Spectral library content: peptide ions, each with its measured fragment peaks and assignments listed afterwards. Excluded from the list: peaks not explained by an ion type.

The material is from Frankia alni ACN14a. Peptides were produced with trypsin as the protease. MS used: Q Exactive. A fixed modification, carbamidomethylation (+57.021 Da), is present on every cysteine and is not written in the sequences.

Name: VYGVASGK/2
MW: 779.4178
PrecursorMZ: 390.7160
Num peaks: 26
72.081 86 Imm-V
84.081 5 Imm-K-17
129.102 14 y1-18
136.076 100 Imm-Y
143.118 21 internal VA-28
147.113 8 y1
157.097 4 internal GV
159.077 4 internal AS
171.113 12 internal VA
186.123 5 y2-18
204.134 15 y2
216.098 4 internal ASG
221.092 3 internal YG
228.134 5 internal GVA
235.144 63 a2
263.139 8 b2
273.155 2 y3-18
291.166 26 y3
315.166 3 internal GVAS
320.160 8 b3
344.193 4 y4-18
362.204 26 y4
461.269 6 y5
500.283 5 y6-18
518.294 63 y6
681.360 10 y7
Posterior probability: 0.99

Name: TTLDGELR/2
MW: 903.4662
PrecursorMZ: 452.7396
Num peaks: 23
74.061 42 a1
84.045 16 Imm-E-18
86.097 100 Imm-L/I
88.040 7 Imm-D
158.095 11 y1-17
173.056 6 internal DG
175.106 86 a2
175.121 22 y1
185.092 47 b2-18
187.144 26 internal TL-28
197.129 9 internal TL-18
201.124 7 internal LD-28
203.103 63 b2
215.139 10 internal TL
229.120 8 internal LD
288.203 42 y2
298.176 10 b3-18
302.097 4 internal DGE
443.734 3 precursor-18^2
474.267 81 y4
589.294 98 y5
702.378 86 y6
803.424 7 y7
Posterior probability: 0.99

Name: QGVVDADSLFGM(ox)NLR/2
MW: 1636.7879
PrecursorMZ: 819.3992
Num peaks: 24
120.081 52 Imm-F
168.077 20 b2-18
175.119 86 y1
186.088 51 b2
257.161 20 a3
268.129 36 b3-17
285.156 100 b3
367.196 22 b4-17
481.242 22 b5-18
482.224 27 b5-17
606.304 31 y5
689.376 31 y6-64
753.372 40 y6
810.400 27 precursor-18^2
889.493 40 y8-64
953.486 39 y8
1004.516 30 y9-64
1068.515 26 y9
1075.558 32 y10-64
1139.552 30 y10
1190.583 50 y11-64
1254.577 43 y11
1289.652 44 y12-64
1353.648 29 y12
Posterior probability: 0.99